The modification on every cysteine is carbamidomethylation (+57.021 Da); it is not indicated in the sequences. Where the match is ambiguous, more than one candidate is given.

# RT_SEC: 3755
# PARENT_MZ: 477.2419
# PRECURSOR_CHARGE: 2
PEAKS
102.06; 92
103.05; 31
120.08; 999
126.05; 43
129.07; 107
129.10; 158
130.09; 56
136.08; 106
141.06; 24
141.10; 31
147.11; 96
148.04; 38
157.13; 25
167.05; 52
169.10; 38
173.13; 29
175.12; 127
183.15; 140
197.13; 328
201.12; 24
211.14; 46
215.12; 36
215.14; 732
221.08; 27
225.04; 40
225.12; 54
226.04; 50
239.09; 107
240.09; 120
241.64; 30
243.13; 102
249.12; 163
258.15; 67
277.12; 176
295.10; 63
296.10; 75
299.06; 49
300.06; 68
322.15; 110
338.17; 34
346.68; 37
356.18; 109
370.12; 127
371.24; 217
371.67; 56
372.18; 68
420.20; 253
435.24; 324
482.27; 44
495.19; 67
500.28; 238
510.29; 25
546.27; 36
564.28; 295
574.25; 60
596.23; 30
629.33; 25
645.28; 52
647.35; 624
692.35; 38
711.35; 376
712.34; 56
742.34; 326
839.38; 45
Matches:
* EIFELM(+15.99)R [very strong, 99%]
Modifications: oxidation on M6; Chemical formula: C42H68N10O13S; Error: +0.5 ppm; Matched intensity: 59%; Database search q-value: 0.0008; Precursor neutral mass: 952.469 Da
Labelled peaks:
102.06 a1
120.08 imm. F
175.12 y1
215.14 a2
225.12 b2-H2O
243.13 b2
249.12 int(FE-CO)
258.15 y2-CH4SO
277.12 int(FE)
322.15 y2
356.18 y5²⁺
371.24 y3-CH4SO
435.24 y3
500.28 y4-CH4SO
546.27 y4-H2O
564.28 y4
647.35 y5-CH4SO
711.35 y5

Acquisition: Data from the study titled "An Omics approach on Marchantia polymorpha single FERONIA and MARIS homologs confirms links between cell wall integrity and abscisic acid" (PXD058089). Source organism: Marchantia polymorpha. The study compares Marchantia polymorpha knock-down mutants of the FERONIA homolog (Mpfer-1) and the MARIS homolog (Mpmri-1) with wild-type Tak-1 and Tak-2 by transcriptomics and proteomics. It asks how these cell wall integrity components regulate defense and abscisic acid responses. Conditions of this sample: run type: fraction series; material: thallus with rhizoids; pooled conditions: Tak-1, Tak-2, Mpfer-1, Mpmri-1; extract: strong cation exchange fractionation; fraction: SCX fraction 6. The digesting enzyme was trypsin. MS/MS on Q Exactive Plus, fragmentation by HCD.